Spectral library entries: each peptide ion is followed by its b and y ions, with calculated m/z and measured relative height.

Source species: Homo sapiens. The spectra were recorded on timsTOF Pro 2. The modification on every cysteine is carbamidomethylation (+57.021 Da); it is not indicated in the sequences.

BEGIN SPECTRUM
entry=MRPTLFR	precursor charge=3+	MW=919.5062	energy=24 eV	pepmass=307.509
"MZ","RA","Annotation"
"288.149","94","b2"
"322.187","100","y2"
"395.240","64","y6++"
"435.271","35","y3"
"486.249","88","b4"
"536.319","57","y4"
"599.333","64","b5"
"633.372","30","y5"
END SPECTRUM

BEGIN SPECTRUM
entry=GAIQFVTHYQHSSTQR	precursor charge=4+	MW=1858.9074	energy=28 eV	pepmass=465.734
"MZ","RA","Annotation"
"303.178","16","y2"
"404.225","83","y3"
"491.257","70","y4"
"503.739","100","y8++"
"517.277","25","b5"
"572.268","79","y9++"
"578.289","37","y5"
"622.792","75","y10++"
"672.326","6","y11++"
"715.348","83","y6"
"745.860","98","y12++"
"809.890","64","y13++"
"843.405","37","b15++"
"843.407","65","y7"
"1006.470","48","y8"
"1143.529","44","y9"
"1557.745","6","b14"
END SPECTRUM

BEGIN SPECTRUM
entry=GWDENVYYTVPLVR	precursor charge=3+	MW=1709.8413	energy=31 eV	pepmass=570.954
"MZ","RA","Annotation"
"244.108","37","b2"
"359.135","55","b3"
"387.271","52","y3"
"484.324","96","y4"
"488.178","16","b4"
"583.393","100","y5"
"602.221","40","b5"
"684.440","90","y6"
"701.289","37","b6"
"847.504","80","y7"
"864.352","28","b7"
"1010.567","25","y8"
"1027.416","17","b8"
"1109.635","21","y9"
"1128.463","20","b9"
END SPECTRUM

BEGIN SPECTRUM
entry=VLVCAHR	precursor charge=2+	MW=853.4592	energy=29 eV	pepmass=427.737
"MZ","RA","Annotation"
"312.228","31","b3"
"383.215","18","y3"
"543.246","100","y4"
"642.314","39","y5"
"755.398","44","y6"
END SPECTRUM

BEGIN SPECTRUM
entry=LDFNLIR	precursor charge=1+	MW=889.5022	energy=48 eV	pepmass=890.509
"MZ","RA","Annotation"
"229.118","20","b2"
"288.203","26","y2"
"376.187","19","b3"
"490.230","32","b4"
"603.314","25","b5"
"662.398","100","y5"
"716.398","23","b6"
"777.425","18","y6"
END SPECTRUM

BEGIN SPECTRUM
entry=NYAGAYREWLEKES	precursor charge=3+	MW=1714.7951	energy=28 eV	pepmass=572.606
"MZ","RA","Annotation"
"349.151","32","b3"
"363.187","55","y3"
"492.230","72","y4"
"605.314","54","y5"
"620.304","61","y9++"
"655.822","79","y10++"
"684.333","57","y11++"
"719.852","100","y12++"
"801.383","61","y13++"
"1076.537","31","y8"
"1310.638","29","y10"
END SPECTRUM

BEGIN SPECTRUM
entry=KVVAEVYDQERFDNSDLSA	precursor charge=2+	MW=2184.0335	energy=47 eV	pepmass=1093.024
"MZ","RA","Annotation"
"327.239","100","b3"
"398.276","50","b4"
"527.319","81","b5"
"789.451","66","b7"
"904.477","68","b8"
"1161.579","11","b10"
END SPECTRUM

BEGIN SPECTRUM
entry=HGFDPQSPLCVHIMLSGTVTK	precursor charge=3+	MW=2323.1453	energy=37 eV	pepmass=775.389
"MZ","RA","Annotation"
"195.088","41","b2"
"248.160","38","y2"
"342.156","25","b3"
"347.229","36","y3"
"385.167","37","b7++"
"457.183","41","b4"
"505.298","34","y5"
"543.802","34","y10++"
"570.251","44","b10++"
"592.330","50","y6"
"593.337","46","y11++"
"673.352","54","y12++"
"682.294","37","b6"
"688.314","72","b12++"
"705.414","22","y7"
"744.856","65","b13++"
"769.326","36","b7"
"778.420","34","y14++"
"810.377","41","b14++"
"821.936","38","y15++"
"836.455","46","y8"
"866.919","29","b15++"
"885.966","31","y16++"
"934.492","100","y17++"
"938.945","24","b17++"
"949.539","55","y9"
"979.463","26","b9"
"989.469","16","b18++"
"992.006","21","y18++"
"1039.003","30","b19++"
"1065.540","68","y19++"
"1086.598","32","y10"
"1089.527","31","b20++"
"1094.050","68","y20++"
"1139.494","25","b10"
"1185.666","23","y11"
"1238.562","32","b11"
"1345.697","25","y12"
END SPECTRUM